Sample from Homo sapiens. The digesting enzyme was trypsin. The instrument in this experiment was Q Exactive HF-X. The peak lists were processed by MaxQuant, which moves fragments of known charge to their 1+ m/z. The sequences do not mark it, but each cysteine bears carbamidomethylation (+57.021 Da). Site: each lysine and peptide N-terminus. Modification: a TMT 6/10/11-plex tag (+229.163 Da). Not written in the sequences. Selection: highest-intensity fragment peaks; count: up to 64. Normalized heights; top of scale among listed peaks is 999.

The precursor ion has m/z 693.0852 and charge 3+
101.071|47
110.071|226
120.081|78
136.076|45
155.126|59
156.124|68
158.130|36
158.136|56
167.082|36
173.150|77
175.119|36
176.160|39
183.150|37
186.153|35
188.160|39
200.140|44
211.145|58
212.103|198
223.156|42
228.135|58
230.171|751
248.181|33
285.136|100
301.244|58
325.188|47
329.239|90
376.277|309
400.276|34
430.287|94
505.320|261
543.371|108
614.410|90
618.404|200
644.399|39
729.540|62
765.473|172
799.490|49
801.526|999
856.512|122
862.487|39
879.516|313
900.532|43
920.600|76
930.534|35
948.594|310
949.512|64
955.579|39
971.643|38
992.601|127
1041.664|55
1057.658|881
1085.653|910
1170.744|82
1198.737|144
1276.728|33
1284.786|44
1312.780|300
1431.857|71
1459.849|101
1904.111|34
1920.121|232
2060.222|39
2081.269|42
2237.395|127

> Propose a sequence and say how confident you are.
VKDFHINFLEK - 0.99

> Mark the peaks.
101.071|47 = ?
110.071|226 = imm(H)
120.081|78 = imm(F)
136.076|45 = ?
155.126|59 = ?
156.124|68 = ?
158.130|36 = ?
158.136|56 = ?
167.082|36 = ?
173.150|77 = ?
175.119|36 = ?
176.160|39 = ?
183.150|37 = ?
186.153|35 = ?
188.160|39 = ?
200.140|44 = int(IN-CO)
211.145|58 = ?
212.103|198 = ?
223.156|42 = ?
228.135|58 = int(IN)
230.171|751 = intact tag
248.181|33 = ?
285.136|100 = int(FH)
301.244|58 = a1+
325.188|47 = ?
329.239|90 = b1+
376.277|309 = y1+
400.276|34 = ?
430.287|94 = ?
505.320|261 = y2+
543.371|108 = ?
614.410|90 = ?
618.404|200 = y3+
644.399|39 = ?
729.540|62 = ?
765.473|172 = y4+
799.490|49 = ?
801.526|999 = b3+
856.512|122 = ?
862.487|39 = y5-NH3+
879.516|313 = y5+
900.532|43 = ?
920.600|76 = a4+
930.534|35 = ?
948.594|310 = b4+
949.512|64 = ?
955.579|39 = ?
971.643|38 = ?
992.601|127 = y6+
1041.664|55 = ?
1057.658|881 = a5+
1085.653|910 = b5+
1170.744|82 = a6+
1198.737|144 = b6+
1276.728|33 = y8+
1284.786|44 = a7+
1312.780|300 = b7+
1431.857|71 = a8+
1459.849|101 = b8+
1904.111|34 = ?
1920.121|232 = ?
2060.222|39 = ?
2081.269|42 = ?
2237.395|127 = ?

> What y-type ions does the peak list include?
y1, y2, y3, y4, y5, y6 and y8.

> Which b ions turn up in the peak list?
b1, b3, b4, b5, b6, b7 and b8.

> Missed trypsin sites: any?
1, C-terminal to K2.

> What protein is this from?
Alanine aminotransferase 2 (GPT2, Q8TD30), residues 511 to 521.